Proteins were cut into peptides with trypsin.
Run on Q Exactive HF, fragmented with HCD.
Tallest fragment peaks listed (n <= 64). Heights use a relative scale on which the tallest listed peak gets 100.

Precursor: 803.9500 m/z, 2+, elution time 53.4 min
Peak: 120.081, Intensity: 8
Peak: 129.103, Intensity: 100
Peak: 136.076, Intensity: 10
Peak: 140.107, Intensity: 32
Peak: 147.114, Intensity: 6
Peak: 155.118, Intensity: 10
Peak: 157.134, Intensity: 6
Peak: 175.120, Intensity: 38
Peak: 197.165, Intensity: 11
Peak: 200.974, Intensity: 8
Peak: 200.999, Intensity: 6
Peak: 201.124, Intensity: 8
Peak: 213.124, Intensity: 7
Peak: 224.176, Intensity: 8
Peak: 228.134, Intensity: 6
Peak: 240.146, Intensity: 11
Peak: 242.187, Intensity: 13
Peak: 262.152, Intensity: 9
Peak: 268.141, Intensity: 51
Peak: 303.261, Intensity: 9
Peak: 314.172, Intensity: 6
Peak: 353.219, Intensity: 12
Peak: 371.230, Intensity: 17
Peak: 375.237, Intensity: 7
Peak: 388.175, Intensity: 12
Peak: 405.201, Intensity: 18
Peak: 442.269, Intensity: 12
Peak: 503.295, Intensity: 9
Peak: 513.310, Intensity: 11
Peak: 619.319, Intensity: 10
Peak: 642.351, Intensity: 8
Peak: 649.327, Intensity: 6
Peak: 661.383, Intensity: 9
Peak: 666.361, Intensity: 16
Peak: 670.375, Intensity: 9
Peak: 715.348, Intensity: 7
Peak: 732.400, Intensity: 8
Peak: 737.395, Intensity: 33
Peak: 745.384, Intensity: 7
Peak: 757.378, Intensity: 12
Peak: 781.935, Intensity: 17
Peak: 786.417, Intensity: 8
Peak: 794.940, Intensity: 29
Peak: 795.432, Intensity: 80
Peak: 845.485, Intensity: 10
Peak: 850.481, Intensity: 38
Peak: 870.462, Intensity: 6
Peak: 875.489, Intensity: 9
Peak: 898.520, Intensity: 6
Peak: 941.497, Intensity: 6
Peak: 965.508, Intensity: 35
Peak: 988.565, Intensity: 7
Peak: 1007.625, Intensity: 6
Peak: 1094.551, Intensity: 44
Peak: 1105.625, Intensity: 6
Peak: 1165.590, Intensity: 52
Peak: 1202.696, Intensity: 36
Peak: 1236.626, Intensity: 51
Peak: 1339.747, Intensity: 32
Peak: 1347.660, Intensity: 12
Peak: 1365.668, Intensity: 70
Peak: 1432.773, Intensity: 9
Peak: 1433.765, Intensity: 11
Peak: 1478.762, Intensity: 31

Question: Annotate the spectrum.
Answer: 175.120 = y(1) | 619.319 = y(6) | 732.400 = y(7) | 845.485 = y(8) | 1105.625 = y(10) | 1202.696 = y(11) | 1339.747 = y(12) | 670.375 = y(12)^2 | 268.141 = b(2) | 405.201 = b(3) | 649.327 = b(5) | 875.489 = b(7) | 988.565 = b(8) | 1432.773 = b(13) | 388.175 = b(3)-NH3 | 745.384 = b(6)-NH3 | 240.146 = a(2) | 794.940 = p-H2O^2 | 795.432 = p-NH3^2 | 120.081 = imm(F) | 1433.765 = b(13) 13C

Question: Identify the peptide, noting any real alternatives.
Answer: (-17.03)-QRHPFLLLGTTANR
Match probability: 90%
Lower-ranked matches: none
Further peaks fit a co-eluting peptide: KLEAAEDIAYQLSR [z=2] - 242.187 = b(2) | 262.152 = y(2) | 371.230 = b(3) | 375.237 = y(3) | 442.269 = b(4) | 503.295 = y(4) | 642.351 = b(6) | 666.361 = y(5) | 737.395 = y(6) | 757.378 = b(7) | 850.481 = y(7) | 870.462 = b(8) | 941.497 = b(9) | 965.508 = y(8) | 1094.551 = y(9) | 1165.590 = y(10) | 1236.626 = y(11) | 1365.668 = y(12)